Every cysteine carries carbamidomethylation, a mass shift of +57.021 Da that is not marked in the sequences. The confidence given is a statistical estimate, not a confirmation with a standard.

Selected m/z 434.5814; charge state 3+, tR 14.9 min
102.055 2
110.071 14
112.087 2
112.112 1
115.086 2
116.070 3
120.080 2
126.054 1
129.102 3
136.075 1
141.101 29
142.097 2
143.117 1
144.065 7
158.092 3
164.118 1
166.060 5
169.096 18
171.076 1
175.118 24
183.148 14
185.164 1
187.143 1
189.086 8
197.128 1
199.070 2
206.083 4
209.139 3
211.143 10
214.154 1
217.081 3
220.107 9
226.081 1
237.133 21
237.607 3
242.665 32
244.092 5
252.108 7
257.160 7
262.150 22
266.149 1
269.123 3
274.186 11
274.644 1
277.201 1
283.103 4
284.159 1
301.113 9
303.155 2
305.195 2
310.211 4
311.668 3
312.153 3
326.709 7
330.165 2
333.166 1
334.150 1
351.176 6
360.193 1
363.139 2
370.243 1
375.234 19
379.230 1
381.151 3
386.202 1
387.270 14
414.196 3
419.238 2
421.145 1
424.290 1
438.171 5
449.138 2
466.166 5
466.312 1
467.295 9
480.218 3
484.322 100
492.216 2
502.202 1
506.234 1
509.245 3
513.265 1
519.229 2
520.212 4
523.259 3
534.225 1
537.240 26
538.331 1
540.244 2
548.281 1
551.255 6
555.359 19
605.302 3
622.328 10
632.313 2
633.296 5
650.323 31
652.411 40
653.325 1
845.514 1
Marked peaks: none
Suggested sequence: unassigned
Neutral mass: 1300.722 Da

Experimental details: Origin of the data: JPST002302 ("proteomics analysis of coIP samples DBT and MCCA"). Sample species: Mus musculus. Recorded for this sample: genotype: wild type; treatment: anti-DBT antibody pull-down. Proteolytic enzyme: trypsin. Fragmentation by HCD; spectra measured on Q Exactive.